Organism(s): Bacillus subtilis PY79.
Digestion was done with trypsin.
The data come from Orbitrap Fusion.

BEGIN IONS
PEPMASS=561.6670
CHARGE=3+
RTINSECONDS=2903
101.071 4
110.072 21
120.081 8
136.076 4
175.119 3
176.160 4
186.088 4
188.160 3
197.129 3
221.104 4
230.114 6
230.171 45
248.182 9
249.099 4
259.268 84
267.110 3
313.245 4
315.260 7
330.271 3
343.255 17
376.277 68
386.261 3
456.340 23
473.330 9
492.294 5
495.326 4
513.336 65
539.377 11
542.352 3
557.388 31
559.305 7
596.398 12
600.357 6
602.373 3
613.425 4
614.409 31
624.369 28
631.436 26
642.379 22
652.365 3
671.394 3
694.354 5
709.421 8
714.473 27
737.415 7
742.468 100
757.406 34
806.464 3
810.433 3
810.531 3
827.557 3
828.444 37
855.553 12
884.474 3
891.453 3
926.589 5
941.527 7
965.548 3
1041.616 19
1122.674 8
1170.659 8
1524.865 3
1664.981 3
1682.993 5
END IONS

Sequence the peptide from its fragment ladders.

Precursor (3+) at m/z 561.6670: neutral mass 1681.979 Da.

For the y series, read from the C-terminus and start from water plus a proton (19.018):
y1 376.277: +357.259 = K(+229.16)
y2 513.336: +137.059 = H
y3 642.379: +129.043 = E
y4 757.406: +115.027 = D
y5 828.444: +71.038 = A
y6 941.527: +113.083 = L/I
Remaining mass between the last y ion and MH+: 741.46 = unidentified residues

b series, read from the N-terminus, starting from a proton (1.007):
b1 343.255: +342.248 = L/I with the terminal +229.16
b2 456.340: +113.085 = L/I
b3 557.388: +101.048 = T
b4 614.409: +57.021 = G
b5 742.468: +128.059 = Q
b6 855.553: +113.085 = L/I
b7 926.589: +71.036 = A
b8 1041.616: +115.027 = D
b9 1170.659: +129.043 = E
Remainder from the last b ion to MH+ minus water: 494.32 = tentatively H + K(+229.16), order unknown

Sequence matched: (+229.16)-LLTGQIADEHK(+229.16) (theoretical mass 1681.977 Da). The steps do not tell L from I, so the letters chosen there are not shown by the ladders.

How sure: firm
Fragment matches:
  101.071 immonium Q
  110.072 immonium H
  186.088 int(GQ)
  230.171 tag ion
  249.099 int(EH-H2O)
  267.110 int(EH)
  315.260 a1
  343.255 b1
  376.277 y1
  456.340 b2
  495.326 y2-H2O
  513.336 y2
  539.377 b3-H2O
  557.388 b3
  596.398 b4-H2O
  614.409 b4
  624.369 y3-H2O
  642.379 y3
  714.473 a5
  742.468 b5
  757.406 y4
  810.433 y5-H2O
  827.557 a6
  828.444 y5
  855.553 b6
  926.589 b7
  941.527 y6
  1041.616 b8
  1170.659 b9
  1682.993 precursor